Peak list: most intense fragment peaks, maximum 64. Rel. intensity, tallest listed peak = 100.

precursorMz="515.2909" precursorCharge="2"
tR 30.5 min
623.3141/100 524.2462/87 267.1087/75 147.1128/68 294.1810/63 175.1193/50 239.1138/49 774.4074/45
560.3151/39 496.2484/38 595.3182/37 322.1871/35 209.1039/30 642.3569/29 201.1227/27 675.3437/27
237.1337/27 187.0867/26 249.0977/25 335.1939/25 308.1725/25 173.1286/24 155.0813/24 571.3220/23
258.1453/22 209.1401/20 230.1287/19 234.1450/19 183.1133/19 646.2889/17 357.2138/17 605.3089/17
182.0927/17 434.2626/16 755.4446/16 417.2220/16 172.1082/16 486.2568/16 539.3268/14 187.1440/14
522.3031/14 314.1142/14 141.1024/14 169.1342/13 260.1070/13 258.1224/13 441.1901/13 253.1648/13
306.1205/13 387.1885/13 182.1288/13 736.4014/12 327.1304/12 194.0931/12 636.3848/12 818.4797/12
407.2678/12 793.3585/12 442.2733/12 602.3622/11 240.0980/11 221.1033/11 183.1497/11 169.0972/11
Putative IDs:
* HESGLVIFK (0.99)
PTMs: none | Molecular formula: C48H76N12O13 | Precursor error: +1.7 ppm | Matched intensity: 40% | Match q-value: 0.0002 | From protein: Tricalbin-3 (MMYC01_204335, A0A175W961) | Position in protein: 957-965 | Taxon: Madurella mycetomatis
Peak assignments: y_1 147.1128 | y_2 294.1810 | y_3 407.2678 | b_2 267.1087 | b_5 524.2462 | b_6 623.3141 | b_7 736.4014 | b_2-H2O 249.0977 | b_6-H2O 605.3089 | a_2 239.1138 | a_5 496.2484 | a_6 595.3182 | internal-SGL 258.1453 | internal-SGLV 357.2138 | internal-ESGL 387.1885

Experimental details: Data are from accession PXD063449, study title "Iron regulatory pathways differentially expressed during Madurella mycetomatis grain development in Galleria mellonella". Species of origin: Madurella mycetomatis. The protein sample was treated with trypsin for digestion. Acquisition: HCD on Q Exactive.